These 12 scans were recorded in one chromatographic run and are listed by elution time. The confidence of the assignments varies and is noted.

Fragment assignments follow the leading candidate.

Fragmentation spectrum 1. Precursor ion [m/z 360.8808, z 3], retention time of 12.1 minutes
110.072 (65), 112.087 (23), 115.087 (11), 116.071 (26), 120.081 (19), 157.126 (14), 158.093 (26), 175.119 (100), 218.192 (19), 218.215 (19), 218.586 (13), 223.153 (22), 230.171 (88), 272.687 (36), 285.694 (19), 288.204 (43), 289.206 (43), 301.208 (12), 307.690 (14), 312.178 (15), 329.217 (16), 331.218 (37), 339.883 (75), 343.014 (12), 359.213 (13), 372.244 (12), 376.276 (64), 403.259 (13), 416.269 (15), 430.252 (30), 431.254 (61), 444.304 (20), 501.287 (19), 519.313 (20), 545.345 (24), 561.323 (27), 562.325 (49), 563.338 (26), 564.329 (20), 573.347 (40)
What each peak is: 110.072 [Imm-H], 112.087 [Imm-R-NH3], 120.081 [Imm-F], 158.093 [y1-NH3], 175.119 [y1], 230.171 [tag ion], 301.208 [b1], 312.178 [y2], 372.244 [b2], 519.313 [b3], 562.325 [y4]
Shortlist:
* [+229.1629]-AAFIHHR: 0.95
Calculated monoisotopic mass: 1079.6191 Da; Species: Rattus norvegicus

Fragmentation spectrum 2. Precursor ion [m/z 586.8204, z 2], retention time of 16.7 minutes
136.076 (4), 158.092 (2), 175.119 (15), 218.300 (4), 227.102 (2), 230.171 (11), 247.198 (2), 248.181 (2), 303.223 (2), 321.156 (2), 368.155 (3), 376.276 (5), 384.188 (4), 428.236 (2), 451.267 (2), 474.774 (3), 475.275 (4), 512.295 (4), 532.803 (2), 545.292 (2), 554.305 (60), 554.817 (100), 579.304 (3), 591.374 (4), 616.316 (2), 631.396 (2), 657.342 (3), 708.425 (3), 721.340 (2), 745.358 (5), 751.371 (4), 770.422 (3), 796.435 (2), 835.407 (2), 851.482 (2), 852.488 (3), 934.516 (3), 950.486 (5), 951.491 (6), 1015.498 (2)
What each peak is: 158.092 [y1-NH3], 175.119 [y1], 230.171 [tag ion], 384.188 [y3-NH3], 554.817 [p-CH4SO++], 708.425 [b5-CH4SO], 796.435 [y7], 851.482 [b6-H2O], 934.516 [b7-CH4SO]
Shortlist:
* [+229.1629]-M[+15.9949]QGPIPER: 0.90
Calculated monoisotopic mass: 1171.6222 Da; Species: Rattus norvegicus

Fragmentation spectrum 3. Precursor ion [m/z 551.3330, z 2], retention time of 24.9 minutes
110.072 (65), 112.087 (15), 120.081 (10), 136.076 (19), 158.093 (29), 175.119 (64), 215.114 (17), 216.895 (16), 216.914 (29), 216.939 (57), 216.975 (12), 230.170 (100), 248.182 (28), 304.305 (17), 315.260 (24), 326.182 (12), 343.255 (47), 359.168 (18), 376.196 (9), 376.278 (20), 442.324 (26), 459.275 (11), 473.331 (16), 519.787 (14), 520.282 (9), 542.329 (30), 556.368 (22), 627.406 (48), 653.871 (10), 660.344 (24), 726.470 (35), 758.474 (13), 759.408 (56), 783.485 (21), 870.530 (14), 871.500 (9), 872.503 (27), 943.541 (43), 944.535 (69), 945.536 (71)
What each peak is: 112.087 [Imm-R-NH3], 158.093 [y1-NH3], 175.119 [y1], 215.114 [y2-NH3], 230.170 [tag ion], 315.260 [a1], 343.255 [b1], 359.168 [y4-NH3], 376.196 [y4], 442.324 [b2], 542.329 [p-H2O++], 556.368 [b3], 627.406 [b4], 660.344 [y7], 726.470 [b5], 759.408 [y8], 783.485 [b6], 870.530 [b7]
Shortlist:
* [+229.1629]-LVNAVGSGR: 0.99
Calculated monoisotopic mass: 1100.6505 Da; Species: Rattus norvegicus

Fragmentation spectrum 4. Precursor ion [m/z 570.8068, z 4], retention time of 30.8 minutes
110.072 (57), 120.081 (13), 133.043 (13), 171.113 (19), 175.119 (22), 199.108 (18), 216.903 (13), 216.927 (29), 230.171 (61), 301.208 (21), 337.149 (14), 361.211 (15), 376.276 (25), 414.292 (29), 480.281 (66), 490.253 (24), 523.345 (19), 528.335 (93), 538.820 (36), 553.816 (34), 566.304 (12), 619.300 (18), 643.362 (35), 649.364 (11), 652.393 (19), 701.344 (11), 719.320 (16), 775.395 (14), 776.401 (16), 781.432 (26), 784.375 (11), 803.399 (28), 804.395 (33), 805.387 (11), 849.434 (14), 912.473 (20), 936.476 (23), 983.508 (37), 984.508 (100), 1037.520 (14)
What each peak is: 110.072 [Imm-H], 120.081 [Imm-F], 175.119 [y1], 230.171 [tag ion], 480.281 [b5++], 553.816 [b6++], 566.304 [p-H2O++++], 649.364 [y5], 936.476 [y8], 1037.520 [y9]
Shortlist:
* [+229.1629]-K[+229.1629]EGADFHTSAEFEVVR: 0.90
Calculated monoisotopic mass: 2279.1952 Da; Species: Rattus norvegicus

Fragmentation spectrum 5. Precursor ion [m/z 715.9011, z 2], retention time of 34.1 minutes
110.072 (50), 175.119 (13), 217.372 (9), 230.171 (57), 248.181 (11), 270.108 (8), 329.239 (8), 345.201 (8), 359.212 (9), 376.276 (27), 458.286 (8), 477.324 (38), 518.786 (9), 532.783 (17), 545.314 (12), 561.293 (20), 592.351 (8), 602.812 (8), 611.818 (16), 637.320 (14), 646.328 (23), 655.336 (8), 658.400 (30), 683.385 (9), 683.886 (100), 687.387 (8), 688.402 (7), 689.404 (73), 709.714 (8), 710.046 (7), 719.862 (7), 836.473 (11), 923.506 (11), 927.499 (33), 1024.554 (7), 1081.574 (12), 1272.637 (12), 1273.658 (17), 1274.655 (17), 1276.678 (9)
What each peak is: 230.171 [tag ion], 359.212 [b1], 376.276 [y1]
Shortlist:
* [+229.1629]-EYQEYLK[+229.1629]: 0.55
* [+229.1629]-DSLDFFTK[+229.1629]: 0.10
Another sequence also explains some of the peaks.

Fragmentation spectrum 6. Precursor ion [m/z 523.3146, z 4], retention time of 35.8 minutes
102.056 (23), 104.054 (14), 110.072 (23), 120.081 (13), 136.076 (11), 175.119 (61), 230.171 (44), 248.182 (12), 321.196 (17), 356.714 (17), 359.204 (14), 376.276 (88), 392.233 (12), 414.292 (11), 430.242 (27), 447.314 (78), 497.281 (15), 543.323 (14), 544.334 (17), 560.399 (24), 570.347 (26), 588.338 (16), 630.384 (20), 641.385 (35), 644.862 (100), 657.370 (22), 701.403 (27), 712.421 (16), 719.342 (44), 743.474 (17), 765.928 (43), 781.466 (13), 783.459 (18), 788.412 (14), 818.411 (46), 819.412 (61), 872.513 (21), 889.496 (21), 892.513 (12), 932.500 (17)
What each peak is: 102.056 [Imm-E], 230.171 [tag ion], 376.276 [y1], 447.314 [y2], 560.399 [y3], 644.862 [b7++], 701.403 [b8++], 765.928 [b9++]
Shortlist:
* [+229.1629]-K[+229.1629]LQEESDLELAK[+229.1629]: 0.90
Calculated monoisotopic mass: 2089.2239 Da; Species: Rattus norvegicus
Probable co-eluting peptide: [+229.1629]-TPAAAAAMNLASPR (3+), giving 175.119 [y1], 359.204 [y3], 430.242 [y4], 543.323 [y5], 570.347 [b4], 641.385 [b5], 657.370 [y6], 712.421 [b6], 783.459 [b7], 788.412 [y7]

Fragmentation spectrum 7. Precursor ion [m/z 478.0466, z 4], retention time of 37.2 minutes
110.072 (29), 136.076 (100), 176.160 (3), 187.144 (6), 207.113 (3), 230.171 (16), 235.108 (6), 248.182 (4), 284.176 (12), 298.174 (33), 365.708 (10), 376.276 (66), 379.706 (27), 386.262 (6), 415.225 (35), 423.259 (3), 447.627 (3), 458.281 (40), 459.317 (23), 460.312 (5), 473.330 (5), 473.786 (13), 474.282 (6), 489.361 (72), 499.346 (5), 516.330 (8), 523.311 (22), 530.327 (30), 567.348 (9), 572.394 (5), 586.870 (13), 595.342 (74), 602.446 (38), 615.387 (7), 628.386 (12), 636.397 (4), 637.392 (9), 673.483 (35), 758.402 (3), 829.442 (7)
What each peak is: 230.171 [tag ion], 376.276 [y1], 423.259 [b3++], 459.317 [y2-CH4SO], 473.786 [b4++], 523.311 [y2], 530.327 [b5++], 572.394 [y3-CH4SO], 586.870 [b6++], 628.386 [b7-H2O++], 636.397 [y3], 637.392 [b7++]
Shortlist:
* [+229.1629]-EK[+229.1629]ETLITIM[+15.9949]K[+229.1629]: 0.99
Calculated monoisotopic mass: 1908.1574 Da; Species: Rattus norvegicus

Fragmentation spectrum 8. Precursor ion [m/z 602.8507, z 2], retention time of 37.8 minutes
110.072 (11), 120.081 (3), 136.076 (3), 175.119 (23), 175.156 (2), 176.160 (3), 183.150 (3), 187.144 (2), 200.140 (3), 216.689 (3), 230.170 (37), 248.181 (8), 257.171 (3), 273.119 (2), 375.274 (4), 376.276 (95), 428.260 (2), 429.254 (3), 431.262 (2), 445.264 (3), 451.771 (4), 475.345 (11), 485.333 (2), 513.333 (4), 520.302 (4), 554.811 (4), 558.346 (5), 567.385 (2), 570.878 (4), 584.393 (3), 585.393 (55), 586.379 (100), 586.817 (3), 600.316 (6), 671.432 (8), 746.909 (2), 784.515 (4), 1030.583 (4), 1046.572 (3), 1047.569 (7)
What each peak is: 175.119 [y1], 230.170 [tag ion], 273.119 [y2-NH3], 445.264 [b2], 558.346 [b3], 671.432 [b4], 784.515 [b5], 1030.583 [b7]
Shortlist:
* [+229.1629]-SQLLIMDR: 0.90
Calculated monoisotopic mass: 1203.6848 Da; Species: Rattus norvegicus

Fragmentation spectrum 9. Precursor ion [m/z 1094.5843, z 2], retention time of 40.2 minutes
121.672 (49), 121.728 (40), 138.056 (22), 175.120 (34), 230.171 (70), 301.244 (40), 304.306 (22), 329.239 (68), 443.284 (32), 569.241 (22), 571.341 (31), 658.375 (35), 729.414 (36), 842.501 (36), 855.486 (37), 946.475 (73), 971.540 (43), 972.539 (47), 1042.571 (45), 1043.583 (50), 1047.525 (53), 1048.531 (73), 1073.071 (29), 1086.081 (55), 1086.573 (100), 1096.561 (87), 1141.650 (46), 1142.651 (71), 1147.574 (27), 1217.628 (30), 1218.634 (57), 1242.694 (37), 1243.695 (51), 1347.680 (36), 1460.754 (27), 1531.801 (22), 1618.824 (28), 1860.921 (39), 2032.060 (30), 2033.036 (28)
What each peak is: 175.120 [y1], 230.171 [tag ion], 301.244 [a1], 329.239 [b1], 443.284 [b2], 571.341 [b3], 658.375 [b4], 729.414 [b5], 842.501 [b6], 946.475 [y8], 971.540 [b7], 972.539 [b7 13C], 1042.571 [b8], 1043.583 [b8 13C], 1047.525 [y9], 1086.081 [p-NH3++], 1086.573 [p-NH3++ 13C], 1141.650 [b9], 1217.628 [y11], 1242.694 [b10], 1243.695 [b10 13C]
Shortlist:
* [+229.1629]-VNQSALEAVTPSPSFQQR: 0.99
Calculated monoisotopic mass: 2187.1487 Da; Species: Rattus norvegicus

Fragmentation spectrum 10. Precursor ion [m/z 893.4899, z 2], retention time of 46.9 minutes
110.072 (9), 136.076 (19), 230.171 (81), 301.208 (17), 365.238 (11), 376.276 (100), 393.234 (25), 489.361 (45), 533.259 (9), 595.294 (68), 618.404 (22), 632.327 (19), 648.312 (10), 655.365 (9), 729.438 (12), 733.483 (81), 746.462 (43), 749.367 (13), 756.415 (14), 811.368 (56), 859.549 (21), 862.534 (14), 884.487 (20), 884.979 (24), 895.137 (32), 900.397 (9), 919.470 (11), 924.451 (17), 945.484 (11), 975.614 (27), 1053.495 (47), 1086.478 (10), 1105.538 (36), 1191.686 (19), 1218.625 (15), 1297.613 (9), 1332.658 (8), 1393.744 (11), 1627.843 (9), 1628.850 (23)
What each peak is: 136.076 [Imm-Y], 230.171 [tag ion], 365.238 [a1], 376.276 [y1], 393.234 [b1], 489.361 [y2], 595.294 [b3], 733.483 [y4], 811.368 [b5], 862.534 [y5], 884.487 [p-H2O++], 884.979 [p-NH3++], 924.451 [b6], 975.614 [y6], 1053.495 [b7], 1191.686 [y8], 1297.613 [b9], 1393.744 [y10]
Shortlist:
* [+229.1629]-YSDTDIEPFLK[+229.1629]: 0.99
Calculated monoisotopic mass: 1784.9602 Da; Species: Rattus norvegicus
Probable co-eluting peptide: [+229.1629]-YSDPGPVYDC[+57.0215]LVWHDGETWR (3+), giving 648.312 [y5], 749.367 [b5], 900.397 [y7], 945.484 [b7], 1086.478 [y8]

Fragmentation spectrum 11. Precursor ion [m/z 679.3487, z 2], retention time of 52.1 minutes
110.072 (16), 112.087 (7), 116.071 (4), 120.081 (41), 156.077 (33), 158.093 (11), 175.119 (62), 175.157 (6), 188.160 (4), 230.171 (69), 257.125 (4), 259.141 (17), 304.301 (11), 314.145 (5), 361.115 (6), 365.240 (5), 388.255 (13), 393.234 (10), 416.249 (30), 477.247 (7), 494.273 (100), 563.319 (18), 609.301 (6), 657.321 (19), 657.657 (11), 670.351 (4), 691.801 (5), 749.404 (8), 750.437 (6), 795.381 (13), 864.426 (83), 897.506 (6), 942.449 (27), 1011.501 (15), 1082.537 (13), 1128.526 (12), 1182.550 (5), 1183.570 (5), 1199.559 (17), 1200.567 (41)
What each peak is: 112.087 [Imm-R-NH3], 120.081 [Imm-F], 158.093 [y1-NH3], 175.119 [y1], 230.171 [tag ion], 259.141 [y2-NH3], 388.255 [a1], 416.249 [b1], 477.247 [y4-NH3], 494.273 [y4], 563.319 [b2], 609.301 [y5], 670.351 [p-H2O++], 749.404 [b3], 795.381 [y6], 864.426 [b4], 942.449 [y7], 1011.501 [b5], 1082.537 [b6], 1183.570 [b7]
Shortlist:
* [+229.1629]-WFWDFATR: 0.99
Calculated monoisotopic mass: 1356.6818 Da; Species: Rattus norvegicus

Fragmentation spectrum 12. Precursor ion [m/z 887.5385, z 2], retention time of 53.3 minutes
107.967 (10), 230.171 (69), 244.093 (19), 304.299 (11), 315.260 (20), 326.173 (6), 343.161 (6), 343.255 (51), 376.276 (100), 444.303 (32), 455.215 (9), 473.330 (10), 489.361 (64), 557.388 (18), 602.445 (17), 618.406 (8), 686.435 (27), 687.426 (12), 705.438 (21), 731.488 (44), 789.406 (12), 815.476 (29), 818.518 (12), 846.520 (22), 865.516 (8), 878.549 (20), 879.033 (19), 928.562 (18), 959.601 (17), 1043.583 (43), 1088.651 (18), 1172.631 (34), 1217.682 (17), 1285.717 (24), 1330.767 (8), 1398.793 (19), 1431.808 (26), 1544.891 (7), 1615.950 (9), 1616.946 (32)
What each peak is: 230.171 [tag ion], 315.260 [a1], 343.255 [b1], 376.276 [y1], 444.303 [b2], 489.361 [y2], 557.388 [b3], 602.445 [y3], 686.435 [b4], 731.488 [y4], 815.476 [b5], 846.520 [y5], 879.033 [p-NH3++], 928.562 [b6], 959.601 [y6], 1043.583 [b7], 1088.651 [y7], 1172.631 [b8], 1217.682 [y8], 1285.717 [b9], 1330.767 [y9], 1398.793 [b10], 1431.808 [y10]
Shortlist:
* [+229.1629]-LTLEELDEIIK[+229.1629]: 0.99
Calculated monoisotopic mass: 1773.0541 Da

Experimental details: organism=Rattus norvegicus. Experimental condition: material: adenohypophysis; multiplexed conditions: negative control and GnRH (gonadorelin) treated. Cleavage enzyme: trypsin. Instrument and fragmentation method: Q Exactive HF, HCD.